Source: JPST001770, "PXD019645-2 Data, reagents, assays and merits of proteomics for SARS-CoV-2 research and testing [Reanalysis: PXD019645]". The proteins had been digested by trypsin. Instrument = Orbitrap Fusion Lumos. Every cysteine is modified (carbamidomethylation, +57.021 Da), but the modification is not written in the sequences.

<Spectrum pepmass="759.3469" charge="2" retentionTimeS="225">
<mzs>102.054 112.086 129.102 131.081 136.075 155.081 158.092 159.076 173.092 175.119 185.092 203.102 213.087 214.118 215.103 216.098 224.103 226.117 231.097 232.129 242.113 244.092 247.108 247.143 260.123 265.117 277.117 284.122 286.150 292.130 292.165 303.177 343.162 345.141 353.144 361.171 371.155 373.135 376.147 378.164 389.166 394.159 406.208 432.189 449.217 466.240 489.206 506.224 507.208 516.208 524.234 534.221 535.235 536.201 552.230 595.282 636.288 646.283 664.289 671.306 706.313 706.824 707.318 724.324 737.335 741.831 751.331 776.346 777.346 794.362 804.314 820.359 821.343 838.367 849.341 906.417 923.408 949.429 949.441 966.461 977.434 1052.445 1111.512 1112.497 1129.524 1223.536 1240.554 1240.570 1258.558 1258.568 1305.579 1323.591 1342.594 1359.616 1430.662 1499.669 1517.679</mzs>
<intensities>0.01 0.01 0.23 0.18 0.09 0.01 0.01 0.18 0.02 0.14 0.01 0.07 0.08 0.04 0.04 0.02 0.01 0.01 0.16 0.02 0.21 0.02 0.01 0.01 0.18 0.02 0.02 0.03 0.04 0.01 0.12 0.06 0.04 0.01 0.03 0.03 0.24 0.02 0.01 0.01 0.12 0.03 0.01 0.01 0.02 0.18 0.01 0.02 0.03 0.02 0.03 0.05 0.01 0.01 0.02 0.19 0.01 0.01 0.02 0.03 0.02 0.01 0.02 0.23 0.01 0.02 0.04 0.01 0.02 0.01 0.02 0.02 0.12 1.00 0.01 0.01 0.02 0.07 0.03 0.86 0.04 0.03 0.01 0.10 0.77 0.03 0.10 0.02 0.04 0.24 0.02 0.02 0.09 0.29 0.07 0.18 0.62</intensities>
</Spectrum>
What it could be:
- SATEYKNEEYQR [confident, 99%]
PTMs: none
Formula: C64H96N18O25
Matched intensity: 85%
Bond coverage: 11 of 11
Neutral mass: 1516.679 Da
Stretches of unproven order: none
Ion assignments:
mz,ion
102.05,imm. E
112.09,imm. R-NH3
131.08,a(2)
136.08,imm. Y
155.08,int. AT-H2O
158.09,y(1)-NH3
159.08,b(2)
173.09,int. AT
175.12,y(1)
203.10,int. TE-CO
213.09,int. TE-H2O
216.10,int. NE-CO
231.10,int. TE
232.13,a(3)
242.11,b(3)-H2O
244.09,int. NE
260.12,b(3)
286.15,y(2)-NH3
292.13,int. YQ
292.17,int. YK
303.18,y(2)
361.17,a(4)
371.16,b(4)-H2O
373.14,int. NEE
376.15,int. TEY-H2O
389.17,b(4)
394.16,int. TEY
406.21,int. YKN
449.22,y(3)-NH3
466.24,y(3)
524.23,a(5)
534.22,b(5)-H2O
536.20,int. NEEY
552.23,b(5)
595.28,y(4)
671.31,y(10)-H2O(2+)
706.31,y(5)-H2O
706.82,y(11)-H2O(2+)
707.32,y(11)-NH3(2+)
724.32,y(5)
777.35,b(7)-NH3
794.36,b(7)
820.36,y(6)-H2O
821.34,y(6)-NH3
838.37,y(6)
923.41,b(8)
949.44,y(7)-NH3
966.46,y(7)
1052.45,b(9)
1111.51,y(8)-H2O
1112.50,y(8)-NH3
1129.52,y(8)
1240.55,y(9)-H2O
1258.57,y(9)
1342.59,y(10)-NH3
1359.62,y(10)
1430.66,y(11)
1517.68,parent